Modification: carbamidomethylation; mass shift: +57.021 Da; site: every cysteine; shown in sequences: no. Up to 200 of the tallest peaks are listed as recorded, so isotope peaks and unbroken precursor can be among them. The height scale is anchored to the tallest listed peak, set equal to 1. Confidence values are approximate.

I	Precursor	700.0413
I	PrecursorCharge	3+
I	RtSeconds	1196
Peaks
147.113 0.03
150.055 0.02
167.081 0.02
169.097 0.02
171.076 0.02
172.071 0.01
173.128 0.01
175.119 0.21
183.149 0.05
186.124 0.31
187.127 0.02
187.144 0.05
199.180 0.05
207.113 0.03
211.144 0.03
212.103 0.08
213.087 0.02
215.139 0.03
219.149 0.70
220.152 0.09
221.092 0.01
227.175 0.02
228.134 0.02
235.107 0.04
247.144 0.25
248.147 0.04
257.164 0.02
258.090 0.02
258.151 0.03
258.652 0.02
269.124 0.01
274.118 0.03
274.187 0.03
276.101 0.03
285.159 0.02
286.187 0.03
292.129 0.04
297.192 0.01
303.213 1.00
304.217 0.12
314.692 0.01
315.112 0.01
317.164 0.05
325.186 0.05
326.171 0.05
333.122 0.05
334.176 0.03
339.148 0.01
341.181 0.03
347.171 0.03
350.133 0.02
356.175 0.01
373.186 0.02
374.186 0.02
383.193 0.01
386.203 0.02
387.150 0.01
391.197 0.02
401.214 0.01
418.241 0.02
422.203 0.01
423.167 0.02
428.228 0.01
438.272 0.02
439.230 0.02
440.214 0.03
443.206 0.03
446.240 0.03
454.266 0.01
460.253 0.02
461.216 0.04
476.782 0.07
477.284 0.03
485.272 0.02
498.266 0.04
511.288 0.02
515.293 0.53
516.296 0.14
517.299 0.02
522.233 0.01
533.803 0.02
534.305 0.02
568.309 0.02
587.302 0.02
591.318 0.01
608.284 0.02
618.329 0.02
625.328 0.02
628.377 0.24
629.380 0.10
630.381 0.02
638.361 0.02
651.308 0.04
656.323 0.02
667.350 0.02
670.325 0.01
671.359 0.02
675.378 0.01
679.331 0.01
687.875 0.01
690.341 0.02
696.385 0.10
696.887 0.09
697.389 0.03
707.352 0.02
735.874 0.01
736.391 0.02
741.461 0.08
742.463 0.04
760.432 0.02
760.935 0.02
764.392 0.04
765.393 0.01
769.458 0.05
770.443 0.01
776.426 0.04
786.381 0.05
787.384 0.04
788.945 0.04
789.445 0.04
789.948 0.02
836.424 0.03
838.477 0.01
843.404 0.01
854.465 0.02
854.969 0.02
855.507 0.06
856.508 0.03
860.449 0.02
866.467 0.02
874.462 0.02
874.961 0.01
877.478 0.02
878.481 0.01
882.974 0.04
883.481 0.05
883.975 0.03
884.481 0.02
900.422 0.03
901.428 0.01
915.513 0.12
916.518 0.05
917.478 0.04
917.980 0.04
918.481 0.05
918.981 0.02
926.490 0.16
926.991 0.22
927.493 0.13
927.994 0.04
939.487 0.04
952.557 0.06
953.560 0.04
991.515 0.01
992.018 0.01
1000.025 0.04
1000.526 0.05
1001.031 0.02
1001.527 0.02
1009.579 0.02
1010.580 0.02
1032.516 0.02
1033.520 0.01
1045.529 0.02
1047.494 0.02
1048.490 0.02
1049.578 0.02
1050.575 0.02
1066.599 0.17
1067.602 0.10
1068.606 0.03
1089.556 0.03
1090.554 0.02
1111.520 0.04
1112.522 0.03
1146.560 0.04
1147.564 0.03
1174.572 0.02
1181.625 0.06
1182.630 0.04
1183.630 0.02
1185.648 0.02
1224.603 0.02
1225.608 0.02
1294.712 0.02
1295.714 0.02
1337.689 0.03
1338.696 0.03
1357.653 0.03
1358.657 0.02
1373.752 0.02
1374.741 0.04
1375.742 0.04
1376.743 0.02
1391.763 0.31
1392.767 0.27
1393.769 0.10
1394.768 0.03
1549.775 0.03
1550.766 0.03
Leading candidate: VFSGMGKPLDGGPNIIPDKR
Estimated confidence: 0.99
Mods: none; Calculated mass: 2097.1041 Da; Protein: V-type ATP synthase beta chain (atpB, A3DHP1); Organism: Acetivibrio thermocellus; Neutral mass: 2097.102 Da; Order taken from the database: none
Fragment matches: 175.119 = y1, 183.149 = int(PL-CO), 186.124 = int(GK), 187.127 = int(GK) 13C, 199.180 = int(II-CO), 207.113 = int(FS-CO), 211.144 = int(PL), 212.103 = int(PN), 213.087 = int(PD), 219.149 = a2, 220.152 = a2 13C, 227.175 = int(II), 228.134 = int(NI), 235.107 = int(FS), 247.144 = b2, 248.147 = b2 13C, 258.090 = int(SGM-H2O), 258.151 = y4^2+, 258.652 = y4^2+ 13C, 269.124 = int(GPN), 274.118 = int(FSG-H2O), 276.101 = int(SGM), 286.187 = y2-NH3, 292.129 = int(FSG), 303.213 = y2, 304.217 = y2 13C, 314.692 = y5^2+, 317.164 = int(MGK), 325.186 = int(PNI), 326.171 = int(PLD), 333.122 = int(SGMG), 334.176 = b3, 341.181 = int(PDK), 373.186 = b4-H2O, 374.186 = int(GMGK), 383.193 = int(PLDG), 391.197 = b4, 401.214 = y3-NH3, 418.241 = y3, 423.167 = int(FSGM), 438.272 = int(PNII), 440.214 = int(PLDGG), 454.266 = int(KPLD), 476.782 = y8^2+, 477.284 = y8^2+ 13C, 498.266 = y4-NH3, 515.293 = y4, 516.296 = y4 13C, 517.299 = y4 13C2, 522.233 = b5, 533.803 = y10^2+, 534.305 = y10^2+ 13C, 591.318 = y11^2+, 628.377 = y5, 629.380 = y5 13C, 630.381 = y5 13C2, 670.325 = b14-H2O^2+, 679.331 = b14^2+, 687.875 = y13-NH3^2+, 696.385 = y13^2+, 696.887 = y13^2+ 13C, 697.389 = y13^2+ 13C2, 707.352 = b7, 735.874 = b15^2+, 741.461 = y6, 742.463 = y6 13C, 760.432 = y14^2+, 760.935 = y14^2+ 13C, 788.945 = y15^2+, 789.445 = y15^2+ 13C, 789.948 = y15^2+ 13C2, 838.477 = y7-NH3, 854.465 = y16^2+, 854.969 = y16^2+ 13C, 855.507 = y7, 856.508 = y7 13C, 874.462 = y17-NH3^2+, 874.961 = y17-NH3^2+ 13C, 882.974 = y17^2+, 883.481 = y17^2+ 13C, 883.975 = y17^2+ 13C2, 884.481 = y17^2+ 13C3, 926.490 = y18^2+, 926.991 = y18^2+ 13C, 927.493 = y18^2+ 13C2, 927.994 = y18^2+ 13C3, 952.557 = y8, 953.560 = y8 13C, 991.515 = y19-NH3^2+, 992.018 = y19-NH3^2+ 13C, 1000.025 = y19^2+, 1000.526 = y19^2+ 13C, 1001.031 = y19^2+ 13C2, 1001.527 = y19^2+ 13C3, 1009.579 = y9, 1010.580 = y9 13C, 1032.516 = b10, 1033.520 = b10 13C, 1049.578 = y10-NH3, 1050.575 = y10-NH3 13C, 1066.599 = y10, 1067.602 = y10 13C, 1068.606 = y10 13C2, 1146.560 = b12, 1147.564 = b12 13C, 1181.625 = y11, 1182.630 = y11 13C, 1183.630 = y11 13C2, 1294.712 = y12, 1295.714 = y12 13C, 1357.653 = b14, 1358.657 = b14 13C, 1373.752 = y13-H2O, 1374.741 = y13-NH3, 1375.742 = y13-NH3 13C, 1376.743 = y13-NH3 13C2, 1391.763 = y13, 1392.767 = y13 13C, 1393.769 = y13 13C2, 1394.768 = y13 13C3
Looks chimeric with: TLGNVPASGTEIIK [z=2] - 147.113 = y1, 215.139 = b2, 386.203 = b4, 485.272 = b5, 915.513 = y9, 1185.648 = y12

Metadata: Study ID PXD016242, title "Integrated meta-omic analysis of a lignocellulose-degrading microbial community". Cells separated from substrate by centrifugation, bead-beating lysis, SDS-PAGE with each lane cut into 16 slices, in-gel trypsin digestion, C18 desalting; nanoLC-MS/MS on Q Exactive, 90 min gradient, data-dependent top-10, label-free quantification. Sample details: organism: SEM1b microbial consortium (Ruminiclostridium thermocellum, Coprothermobacter proteolyticus, Methanothermobacter thermautotrophicus and others); material: cells from culture; medium: spruce cellulose medium; time: 13 h. Peptides were generated by digestion with trypsin. MS/MS on Q Exactive, fragmentation by HCD.